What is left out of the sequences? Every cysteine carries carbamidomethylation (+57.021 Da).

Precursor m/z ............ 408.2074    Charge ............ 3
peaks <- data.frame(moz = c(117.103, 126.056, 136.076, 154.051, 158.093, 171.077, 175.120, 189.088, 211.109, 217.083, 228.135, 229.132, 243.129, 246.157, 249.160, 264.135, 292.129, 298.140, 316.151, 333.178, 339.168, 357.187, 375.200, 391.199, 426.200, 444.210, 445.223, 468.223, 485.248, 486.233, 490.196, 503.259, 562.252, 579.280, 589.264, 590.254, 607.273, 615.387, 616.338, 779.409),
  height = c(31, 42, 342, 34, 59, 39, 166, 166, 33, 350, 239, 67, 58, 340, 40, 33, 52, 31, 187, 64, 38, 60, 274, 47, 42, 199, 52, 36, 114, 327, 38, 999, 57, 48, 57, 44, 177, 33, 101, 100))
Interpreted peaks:
175.120 → y1
246.157 → y2
375.200 → y3
503.259 → y4
616.338 → y5
779.409 → y6
217.083 → b2
316.151 → b3
444.210 → b4
607.273 → b5
158.093 → y1-NH3
229.132 → y2-NH3
357.187 → y3-H2O
485.248 → y4-H2O
486.233 → y4-NH3
243.129 → y4-H2O^2
298.140 → b3-H2O
426.200 → b4-H2O
589.264 → b5-H2O
189.088 → a2
579.280 → a5
228.135 → internal VQ
264.135 → internal QY-CO
292.129 → internal QY
391.199 → internal VQY
136.076 → Y immonium
First choice: SEVQYIQEAR - 99%
Monoisotopic mass: 1221.5990 Da
Matched intensity: 89%
Source protein: Tuftelin (TUFT1, Q9NNX1)
Protein positions: 101-110
Species: Homo sapiens
Neutral mass: 1221.600 Da

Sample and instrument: organism=Homo sapiens. Proteins were subjected to digestion with trypsin. The spectra were recorded with HCD fragmentation.